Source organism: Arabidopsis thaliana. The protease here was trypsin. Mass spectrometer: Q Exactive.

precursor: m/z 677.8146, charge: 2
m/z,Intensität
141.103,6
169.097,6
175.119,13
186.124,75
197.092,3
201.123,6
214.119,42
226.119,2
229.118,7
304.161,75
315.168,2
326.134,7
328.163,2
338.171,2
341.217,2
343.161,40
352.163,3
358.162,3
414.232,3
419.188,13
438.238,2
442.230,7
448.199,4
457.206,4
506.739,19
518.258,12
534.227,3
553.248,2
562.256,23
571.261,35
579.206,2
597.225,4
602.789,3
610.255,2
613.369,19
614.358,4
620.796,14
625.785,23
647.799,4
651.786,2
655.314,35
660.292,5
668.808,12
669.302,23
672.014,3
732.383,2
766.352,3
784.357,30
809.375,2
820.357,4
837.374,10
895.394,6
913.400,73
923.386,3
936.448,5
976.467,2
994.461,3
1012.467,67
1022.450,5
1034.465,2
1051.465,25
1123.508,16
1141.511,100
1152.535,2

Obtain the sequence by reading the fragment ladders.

The 2+ precursor ion, m/z 677.8146, has neutral mass 1353.615 Da.

y ions, from the C-terminus, starting at water plus a proton (19.018):
y1 175.119: +156.101 = R
y2 304.161: +129.042 = E
y3 419.188: +115.027 = D
y4 518.258: +99.070 = V
y5 655.314: +137.056 = H
y6 784.357: +129.043 = E
y7 913.400: +129.043 = E
y8 1012.467: +99.067 = V
y9 1141.511: +129.044 = E
From the final y ion to the full peptide (MH+): 213.11 = a gap that fits G + R, or N + V (order open)

b series from the N-terminal end, starting value H+ (1.007):
b2 214.119: +213.112 = a gap that fits G + R, or N + V (order open)
b3 343.161: +129.042 = E
b4 442.230: +99.069 = V
b 837.374: +395.144 = a gap that this step does not resolve
b 936.448: +99.074 = V
b 1051.465: +115.017 = D
Whole peptide (MH+, less water) minus the last b ion: 285.15 = a gap that fits E + R, or V + W (order open)

These singly charged ions give only part of the sequence: (213.112 Da)EVEEHVDER.

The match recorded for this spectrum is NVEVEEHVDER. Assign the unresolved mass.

213.112 = NV (calculated 213.111)
Peptide mass: 1353.616 Da (calculated).

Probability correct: 99%
Fragment ions:
1141.511	y9
304.161	y2
186.124	a2
913.400	y7
1012.467	y8
214.119	b2
343.161	b3
571.261	y9^2
655.314	y5
784.357	y6
1051.465	b9
562.256	y9-H2O^2
669.302	p-NH3^2
506.739	y8^2
1123.508	y9-H2O
620.796	y10^2
419.188	y3
175.119	y1
668.808	p-H2O^2
518.258	y4
837.374	b7
326.134	b3-NH3
442.230	b4
229.118	internal VE
201.123	internal VE-CO
895.394	y7-H2O
936.448	b8
448.199	y7-H2O^2
820.357	b7-NH3
457.206	y7^2
766.352	y6-H2O
197.092	b2-NH3
352.163	internal HVD
994.461	y8-H2O
414.232	a4
358.162	internal EVE
315.168	a3
328.163	y5^2
809.375	a7